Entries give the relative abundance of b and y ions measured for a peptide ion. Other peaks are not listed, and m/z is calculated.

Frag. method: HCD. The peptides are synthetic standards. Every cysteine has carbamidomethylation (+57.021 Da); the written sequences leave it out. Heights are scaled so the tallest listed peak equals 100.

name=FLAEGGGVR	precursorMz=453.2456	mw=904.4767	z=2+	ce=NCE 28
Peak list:
  175.119[2] (y1)
  261.160[21] (b2)
  332.197[4] (b3)
  388.230[2] (y4)
  445.252[21] (y5)
  574.294[21] (y6)
  645.331[100] (y7)
  758.416[10] (y8)

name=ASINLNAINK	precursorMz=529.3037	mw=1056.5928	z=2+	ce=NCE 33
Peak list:
  147.113[11] (y1)
  159.076[20] (b2)
  261.156[55] (y2)
  272.160[3] (b3)
  374.240[22] (y3)
  386.203[9] (b4)
  393.727[1] (y7++)
  445.277[24] (y4)
  450.269[2] (y8++)
  499.287[4] (b5)
  559.320[51] (y5)
  613.330[2] (b6)
  672.404[47] (y6)
  684.367[2] (b7)
  786.447[100] (y7)
  899.531[16] (y8)
  911.495[1] (b9)
  986.563[5] (y9)

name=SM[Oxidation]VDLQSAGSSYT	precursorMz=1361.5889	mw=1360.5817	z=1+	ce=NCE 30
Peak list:
  235.075[81] (b2)
  334.143[35] (b3)
  449.170[100] (b4)
  562.254[78] (b5)
  672.284[30] (y7)
  690.313[35] (b6)
  777.345[21] (b7)
  800.342[14] (y8)
  848.382[8] (b8)
  905.403[7] (b9)
  992.435[11] (b10)

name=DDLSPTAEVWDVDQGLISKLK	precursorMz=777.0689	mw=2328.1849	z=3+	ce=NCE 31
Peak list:
  147.113[4] (y1)
  231.061[46] (b2)
  260.197[8] (y2)
  344.145[53] (b3)
  388.292[4] (y3)
  431.177[35] (b4)
  443.790[1] (y8++)
  475.324[18] (y4)
  550.837[3] (y10++)
  588.408[12] (y5)
  701.390[9] (y12++)
  701.492[2] (y6)
  750.925[6] (y13++)
  758.513[16] (y7)
  815.446[7] (y14++)
  850.965[17] (y15++)
  886.572[18] (y8)
  901.488[13] (y16++)
  950.015[100] (y17++)
  993.531[36] (y18++)
  1001.599[22] (y9)
  1050.073[3] (y19++)
  1100.667[16] (y10)
  1215.694[21] (y11)
  1401.774[29] (y12)
  1500.842[8] (y13)